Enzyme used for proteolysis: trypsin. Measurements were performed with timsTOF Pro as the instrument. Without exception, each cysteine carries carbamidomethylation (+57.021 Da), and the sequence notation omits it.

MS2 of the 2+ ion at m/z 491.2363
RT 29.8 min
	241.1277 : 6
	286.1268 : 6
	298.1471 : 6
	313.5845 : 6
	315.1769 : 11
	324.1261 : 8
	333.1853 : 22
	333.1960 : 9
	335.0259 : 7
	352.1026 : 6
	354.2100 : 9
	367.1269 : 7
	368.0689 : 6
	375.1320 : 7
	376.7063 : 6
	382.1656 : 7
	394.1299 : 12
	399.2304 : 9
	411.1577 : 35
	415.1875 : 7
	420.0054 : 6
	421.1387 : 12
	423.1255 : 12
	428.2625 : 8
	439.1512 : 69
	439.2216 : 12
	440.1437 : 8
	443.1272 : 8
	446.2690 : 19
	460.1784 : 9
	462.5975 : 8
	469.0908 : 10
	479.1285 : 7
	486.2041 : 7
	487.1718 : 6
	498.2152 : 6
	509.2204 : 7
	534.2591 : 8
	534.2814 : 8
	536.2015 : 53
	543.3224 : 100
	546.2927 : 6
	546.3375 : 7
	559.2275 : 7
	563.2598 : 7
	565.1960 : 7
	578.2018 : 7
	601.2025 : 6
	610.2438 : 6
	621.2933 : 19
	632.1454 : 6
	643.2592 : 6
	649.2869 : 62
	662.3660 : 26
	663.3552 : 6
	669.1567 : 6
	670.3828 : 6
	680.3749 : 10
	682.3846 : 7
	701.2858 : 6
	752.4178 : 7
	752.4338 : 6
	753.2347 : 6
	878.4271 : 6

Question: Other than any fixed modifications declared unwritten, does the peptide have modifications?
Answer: Nope.

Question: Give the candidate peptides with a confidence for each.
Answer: DDAHPLWK
Probability: 0.95
Lower-ranked matches: nothing close

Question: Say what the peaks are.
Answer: 543.3224 y4 | 439.1512 b4 | 649.2869 b6 | 536.2015 b5 | 411.1577 a4 | 333.1853 y2 | 621.2933 a6 | 446.2690 y3 | 421.1387 b4-H2O | 315.1769 y2-H2O | 680.3749 y5 | 324.1261 internal DAH | 428.2625 y3-H2O | 663.3552 y5-NH3